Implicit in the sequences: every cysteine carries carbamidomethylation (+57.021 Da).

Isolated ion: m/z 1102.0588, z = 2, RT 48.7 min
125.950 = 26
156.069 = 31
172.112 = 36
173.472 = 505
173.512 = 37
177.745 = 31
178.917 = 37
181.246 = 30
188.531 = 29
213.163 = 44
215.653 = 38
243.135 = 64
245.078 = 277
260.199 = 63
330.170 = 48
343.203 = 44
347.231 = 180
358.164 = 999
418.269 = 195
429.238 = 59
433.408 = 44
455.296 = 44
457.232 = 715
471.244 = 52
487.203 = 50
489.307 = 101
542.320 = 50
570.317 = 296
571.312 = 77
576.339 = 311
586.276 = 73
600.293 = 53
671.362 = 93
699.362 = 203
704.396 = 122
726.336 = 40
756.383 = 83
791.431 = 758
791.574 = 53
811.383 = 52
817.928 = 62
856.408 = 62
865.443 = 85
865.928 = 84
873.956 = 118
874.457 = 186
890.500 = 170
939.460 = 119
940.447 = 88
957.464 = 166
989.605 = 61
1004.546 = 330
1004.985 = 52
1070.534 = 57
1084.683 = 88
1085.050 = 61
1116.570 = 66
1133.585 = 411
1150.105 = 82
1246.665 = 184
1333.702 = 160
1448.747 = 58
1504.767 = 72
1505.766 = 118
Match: DELVLEGNSLENVSQSAASIK
ID confidence: very high, 99%
Also possible: nothing close
Modified residues: none | Monoisotopic mass: 2202.1016 Da | Precursor mass error: +0.7 ppm | Intensity explained: 76% | Cleavages seen: 18 of 20 | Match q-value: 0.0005 | Residues the ladder does not order: D1-E2, I20-K21
Peaks accounted for: internal-LV = 213.163, internal-EL = 243.135, b(2) = 245.078, y(2) = 260.199, a(3) = 330.170, y(3) = 347.231, b(3) = 358.164, y(4) = 418.269, a(4) = 429.238, b(4) = 457.232, y(5) = 489.307, a(5) = 542.320, b(5) = 570.317, y(6) = 576.339, a(6) = 671.362, b(6) = 699.362, y(7) = 704.396, b(7) = 756.383, y(8) = 791.431, y(17)-NH3++ = 865.443, y(17)++ = 873.956, y(17)++ iso1 = 874.457, y(9) = 890.500, b(9) = 957.464, y(10) = 1004.546, b(10) = 1070.534, y(11)-NH3 = 1116.570, y(11) = 1133.585, y(12) = 1246.665, y(13) = 1333.702, y(15) = 1504.767, y(15) iso1 = 1505.766

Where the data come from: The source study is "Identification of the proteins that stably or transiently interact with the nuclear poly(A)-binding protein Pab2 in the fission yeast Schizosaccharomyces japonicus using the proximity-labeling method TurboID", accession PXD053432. Species of origin: Schizosaccharomyces japonicus. The sample: material: vegetative cells; genotype: parental strain (untagged); treatment: no bait (parental control); extract: streptavidin enrichment of biotinylated proteins. The peptides result from digestion with trypsin. Acquisition: HCD on Orbitrap Fusion.